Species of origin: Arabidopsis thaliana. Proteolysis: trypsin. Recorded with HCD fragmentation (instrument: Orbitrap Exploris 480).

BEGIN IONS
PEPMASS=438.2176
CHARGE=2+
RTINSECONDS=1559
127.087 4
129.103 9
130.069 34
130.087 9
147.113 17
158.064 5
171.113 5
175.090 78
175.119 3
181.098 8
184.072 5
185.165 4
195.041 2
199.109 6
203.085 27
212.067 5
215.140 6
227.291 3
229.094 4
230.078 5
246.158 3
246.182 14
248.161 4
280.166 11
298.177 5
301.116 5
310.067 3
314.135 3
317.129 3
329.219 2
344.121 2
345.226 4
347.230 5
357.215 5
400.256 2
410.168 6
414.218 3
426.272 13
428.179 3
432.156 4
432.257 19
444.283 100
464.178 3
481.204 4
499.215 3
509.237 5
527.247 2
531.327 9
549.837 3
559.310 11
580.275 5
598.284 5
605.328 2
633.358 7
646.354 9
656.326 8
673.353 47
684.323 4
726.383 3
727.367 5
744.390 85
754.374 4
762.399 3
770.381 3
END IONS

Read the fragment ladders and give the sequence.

The uncharged mass of the precursor at m/z 438.2176 (2+) is 874.421 Da.

Beginning at water plus a proton (19.018), read the y ions from the C-terminus:
y1 147.113: +128.095 = K
y2 246.182: +99.069 = V
y3 347.230: +101.048 = T
y4 444.283: +97.053 = P
y5 559.310: +115.027 = D
y6 673.353: +114.043 = N
y7 744.390: +71.037 = A
Going from the last y ion to the whole peptide (MH+): 131.04 = M

b series, N-terminal residue first, counted from a proton (1.007):
b2 203.085: +202.078 = maybe A + M, or D + S, or T + T; order not shown
b3 317.129: +114.044 = N
b4 432.156: +115.027 = D

For the matched peptide, MANDPTVK, the calculated mass is 874.422 Da.

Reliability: 99%
Peaks accounted for: [(129.103, "y1-H2O+"), (130.087, "y1-NH3+"), (147.113, "y1+"), (171.113, "PT-CO internal"), (175.090, "a2+"), (181.098, "PT-H2O internal"), (199.109, "PT internal"), (203.085, "b2+"), (230.078, "ND internal"), (246.182, "y2+"), (280.166, "PTV-H2O internal"), (298.177, "PTV internal"), (301.116, "AND internal"), (314.135, "DPT internal"), (317.129, "b3+"), (329.219, "y3-H2O+"), (347.230, "y3+"), (426.272, "y4-H2O+"), (428.179, "NDPT internal"), (432.156, "b4+"), (444.283, "y4+"), (559.310, "y5+"), (656.326, "y6-NH3+"), (673.353, "y6+"), (726.383, "y7-H2O+"), (727.367, "y7-NH3+"), (744.390, "y7+")]